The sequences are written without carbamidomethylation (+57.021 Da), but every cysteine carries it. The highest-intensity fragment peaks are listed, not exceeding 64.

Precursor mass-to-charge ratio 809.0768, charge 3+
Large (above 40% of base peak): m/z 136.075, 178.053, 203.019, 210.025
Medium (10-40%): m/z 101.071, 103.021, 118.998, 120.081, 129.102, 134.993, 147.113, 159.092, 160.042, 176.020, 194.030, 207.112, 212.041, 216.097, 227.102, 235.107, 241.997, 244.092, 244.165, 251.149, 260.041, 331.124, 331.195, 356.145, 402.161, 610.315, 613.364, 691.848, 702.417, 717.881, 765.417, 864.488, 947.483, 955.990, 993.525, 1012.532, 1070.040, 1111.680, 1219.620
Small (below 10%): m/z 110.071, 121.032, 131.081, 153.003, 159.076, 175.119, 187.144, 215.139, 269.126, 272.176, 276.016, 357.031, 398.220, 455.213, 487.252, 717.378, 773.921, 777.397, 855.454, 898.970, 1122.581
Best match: ASQDINSYLSW(ox)FQQKPGKSPK
Estimated probability: 65%
Not ruled out: none
Ions assigned:
101.071: Imm-Q
120.081: Imm-F
129.102: y1-18
131.081: a2
136.075: Imm-Y
147.113: y1
159.076: b2
159.092: Imm-W
244.165: y2
269.126: b3-18
331.124: internal SQD
331.195: y3
402.161: b4
613.364: y6
717.378: y12(2+)
717.881: y12(2+) iso1
773.921: y13(2+)
855.454: y14(2+)
898.970: y15(2+)
947.483: y16-17(2+)
955.990: y16(2+)
1012.532: y17(2+)
1070.040: y18(2+)

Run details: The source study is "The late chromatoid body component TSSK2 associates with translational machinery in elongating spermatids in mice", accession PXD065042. The analysed material came from Mus musculus. Sample details: strain: C57BL/6; material: testis lysate; treatment: anti-TSSK2 immunoprecipitation; extract: co-immunoprecipitation on Protein G beads. enzyme=trypsin. The spectra come from Q Exactive HF, and fragmentation was by HCD.